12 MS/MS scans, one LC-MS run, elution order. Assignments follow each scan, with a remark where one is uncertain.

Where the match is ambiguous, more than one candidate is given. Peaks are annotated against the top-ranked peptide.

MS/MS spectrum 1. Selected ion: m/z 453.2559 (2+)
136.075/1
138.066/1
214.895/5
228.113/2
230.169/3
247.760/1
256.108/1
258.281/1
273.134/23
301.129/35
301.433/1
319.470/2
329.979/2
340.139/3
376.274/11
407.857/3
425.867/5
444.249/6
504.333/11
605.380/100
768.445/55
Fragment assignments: -
Proposed peptides: unidentified
Observed mass: 904.497 Da

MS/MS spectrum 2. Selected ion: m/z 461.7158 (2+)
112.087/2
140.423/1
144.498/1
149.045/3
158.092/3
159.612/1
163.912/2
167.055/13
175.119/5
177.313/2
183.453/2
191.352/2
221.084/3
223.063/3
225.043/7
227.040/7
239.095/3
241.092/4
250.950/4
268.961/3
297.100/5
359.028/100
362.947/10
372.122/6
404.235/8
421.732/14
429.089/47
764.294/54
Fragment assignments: -
Proposed peptides: unassigned
Observed mass: 921.417 Da

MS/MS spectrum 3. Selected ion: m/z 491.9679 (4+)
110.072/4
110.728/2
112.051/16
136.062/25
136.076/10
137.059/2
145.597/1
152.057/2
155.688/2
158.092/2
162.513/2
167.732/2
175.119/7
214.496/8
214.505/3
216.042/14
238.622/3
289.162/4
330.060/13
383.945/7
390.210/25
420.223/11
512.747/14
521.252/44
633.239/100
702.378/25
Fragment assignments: {"y1": 175.119, "y3": 390.210, "y4": 633.239, "b4": 702.378, "b5^2": 420.223, "b7^2": 521.252, "y1-NH3": 158.092, "imm H": 110.072, "imm Y": 136.076, "imm Y(ph)": 216.042}
Proposed peptides:
  (tmt)-AHYTHSDYQY(ph)SQR	fair
  (tmt)-AHYTHSDY(ph)QYSQR	speculative
Observed mass: 1963.842 Da

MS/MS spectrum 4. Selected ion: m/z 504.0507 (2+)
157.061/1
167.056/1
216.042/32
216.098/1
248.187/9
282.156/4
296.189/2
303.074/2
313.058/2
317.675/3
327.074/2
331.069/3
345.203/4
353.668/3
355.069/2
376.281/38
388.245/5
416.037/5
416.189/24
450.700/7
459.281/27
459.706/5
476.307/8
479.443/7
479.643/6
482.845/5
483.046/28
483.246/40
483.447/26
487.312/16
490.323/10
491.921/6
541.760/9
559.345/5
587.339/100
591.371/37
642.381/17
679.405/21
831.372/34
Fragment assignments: -
Proposed peptides: none found
Observed mass: 1006.087 Da

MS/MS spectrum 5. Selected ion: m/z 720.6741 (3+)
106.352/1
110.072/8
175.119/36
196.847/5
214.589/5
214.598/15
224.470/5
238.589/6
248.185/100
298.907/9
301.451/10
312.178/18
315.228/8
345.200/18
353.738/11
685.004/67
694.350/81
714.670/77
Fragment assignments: -
Proposed peptides: unknown
Observed mass: 2159.000 Da

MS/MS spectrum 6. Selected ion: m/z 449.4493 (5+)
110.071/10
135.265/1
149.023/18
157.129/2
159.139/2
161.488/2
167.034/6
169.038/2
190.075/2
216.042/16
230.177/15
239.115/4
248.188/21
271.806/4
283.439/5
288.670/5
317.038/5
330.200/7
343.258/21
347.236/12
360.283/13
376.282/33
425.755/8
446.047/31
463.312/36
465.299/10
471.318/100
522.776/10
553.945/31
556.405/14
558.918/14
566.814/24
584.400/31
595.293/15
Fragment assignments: {"y1": 376.282, "y2": 463.312, "y9^3": 553.945, "b1": 343.258, "b2": 471.318, "b3": 584.400, "b5^2": 425.755, "a3": 556.405, "precursor-NH3^5": 446.047, "imm H": 110.071, "imm Y(ph)": 216.042}
Proposed peptides:
  (tmt)-LQLHESQK(tmt)DY(ph)SK(tmt)	fair
  (tmt)-LQLHES(ph)QK(tmt)DYSK(tmt)	speculative
Observed mass: 2242.210 Da

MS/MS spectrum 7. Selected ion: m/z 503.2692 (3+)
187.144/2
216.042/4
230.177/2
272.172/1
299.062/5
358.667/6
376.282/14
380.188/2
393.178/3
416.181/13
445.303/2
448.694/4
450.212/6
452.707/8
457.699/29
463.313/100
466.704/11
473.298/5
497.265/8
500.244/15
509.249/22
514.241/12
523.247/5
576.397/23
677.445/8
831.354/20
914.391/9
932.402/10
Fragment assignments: {"y1": 376.282, "y2": 463.313, "y3": 576.397, "y4": 677.445, "b8^2": 358.667, "b9": 831.354, "b9^2": 416.181, "b10": 932.402, "b10^2": 466.704, "b11^2": 523.247, "y2-H2O": 445.303, "b10-H2O": 914.391, "b10-H2O^2": 457.699, "b11-H2O^2": 514.241, "precursor-H2O^3": 497.265}
Proposed peptides:
  (ac)-MTRGGGGGDTISK(tmt)	tentative
Observed mass: 1506.786 Da

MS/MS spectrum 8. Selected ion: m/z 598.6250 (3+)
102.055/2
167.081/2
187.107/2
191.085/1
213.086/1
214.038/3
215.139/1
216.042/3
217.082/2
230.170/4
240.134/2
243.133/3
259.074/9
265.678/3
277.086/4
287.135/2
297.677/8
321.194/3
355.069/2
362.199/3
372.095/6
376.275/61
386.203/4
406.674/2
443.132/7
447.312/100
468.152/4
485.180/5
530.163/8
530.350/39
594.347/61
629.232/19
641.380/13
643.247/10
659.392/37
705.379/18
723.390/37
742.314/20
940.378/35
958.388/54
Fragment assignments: -
Proposed peptides: unassigned
Observed mass: 1792.853 Da

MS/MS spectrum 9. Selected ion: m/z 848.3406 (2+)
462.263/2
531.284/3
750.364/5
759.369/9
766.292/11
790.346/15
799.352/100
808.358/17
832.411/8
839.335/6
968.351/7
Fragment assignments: {"y5": 766.292, "y7": 968.351, "b2": 462.263, "b3-H3PO4": 531.284, "b6-H3PO4": 832.411, "precursor-H3PO4^2": 799.352, "precursor-H2O^2": 839.335}
Proposed peptides:
  (tmt)-TMS(ph)VSDFNY(ph)SR	tentative
  (tmt)-T(ph)MSVSDFNY(ph)SR	speculative
Observed mass: 1694.667 Da

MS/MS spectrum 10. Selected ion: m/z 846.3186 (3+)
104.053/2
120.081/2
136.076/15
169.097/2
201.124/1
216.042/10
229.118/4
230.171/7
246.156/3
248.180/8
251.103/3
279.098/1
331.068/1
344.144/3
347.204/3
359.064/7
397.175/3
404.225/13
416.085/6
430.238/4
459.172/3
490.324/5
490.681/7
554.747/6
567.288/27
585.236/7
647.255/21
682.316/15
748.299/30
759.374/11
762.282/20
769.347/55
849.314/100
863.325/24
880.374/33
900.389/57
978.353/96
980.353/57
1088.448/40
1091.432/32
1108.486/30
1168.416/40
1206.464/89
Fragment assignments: {"y2": 246.156, "y3": 347.204, "y4": 404.225, "y5": 647.255, "y6": 762.282, "y7": 849.314, "y8": 980.353, "y8^2": 490.681, "y10": 1168.416, "b3": 585.236, "b4": 748.299, "b5": 863.325, "b6": 978.353, "b7": 1091.432, "b8": 1206.464, "b6-H3PO4": 880.374, "b8-H3PO4": 1108.486, "internal DL-CO": 201.124, "internal DL": 229.118, "internal YD-CO": 251.103, "internal YD": 279.098, "internal DY(ph)-CO": 331.068, "internal DDL": 344.144, "internal DY(ph)": 359.064, "internal DY(ph)G": 416.085, "internal DDLD": 459.172, "imm M": 104.053, "imm Y": 136.076, "imm Y(ph)": 216.042, "intact tag": 230.171}
Proposed peptides:
  (tmt)-S(ph)MGYDDLDYGMMSDY(ph)GTAR	fair
  (tmt)-S(ph)MGYDDLDY(ph)GMMSDYGTAR	speculative
Observed mass: 2535.934 Da

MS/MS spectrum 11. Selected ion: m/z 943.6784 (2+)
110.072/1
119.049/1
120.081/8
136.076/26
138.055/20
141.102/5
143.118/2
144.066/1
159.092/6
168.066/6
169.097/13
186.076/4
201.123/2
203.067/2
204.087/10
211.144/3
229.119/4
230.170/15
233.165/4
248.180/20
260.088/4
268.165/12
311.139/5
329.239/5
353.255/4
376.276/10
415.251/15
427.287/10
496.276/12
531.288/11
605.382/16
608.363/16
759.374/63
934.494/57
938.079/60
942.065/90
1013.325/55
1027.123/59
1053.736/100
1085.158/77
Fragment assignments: -
Proposed peptides: no reliable match
Observed mass: 1885.342 Da

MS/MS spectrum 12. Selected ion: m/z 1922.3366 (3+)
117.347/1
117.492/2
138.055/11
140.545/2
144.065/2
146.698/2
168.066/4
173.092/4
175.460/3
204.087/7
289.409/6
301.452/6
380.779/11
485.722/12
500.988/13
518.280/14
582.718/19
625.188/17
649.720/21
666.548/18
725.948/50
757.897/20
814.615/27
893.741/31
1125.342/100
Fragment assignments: -
Proposed peptides: no peptide assigned
Observed mass: 5763.988 Da

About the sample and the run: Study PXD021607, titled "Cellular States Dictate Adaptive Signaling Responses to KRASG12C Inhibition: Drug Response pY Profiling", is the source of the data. The sample is from Homo sapiens. The study asks how KRAS G12C mutant lung cancer cell lines adapt their signaling after short-term treatment with the covalent KRAS G12C inhibitor ARS-1620. Phosphotyrosine peptides from untreated and treated cell lines were enriched, TMT-multiplexed and profiled to compare signaling between epithelial and mesenchymal subtypes. Sample details: material: KRAS G12C lung cancer cell lines; genotype: KRAS G12C; extract: phosphotyrosine peptide enrichment (anti-pY-1000 and IMAC). Digestion: trypsin. What were the spectra measured on? Q Exactive.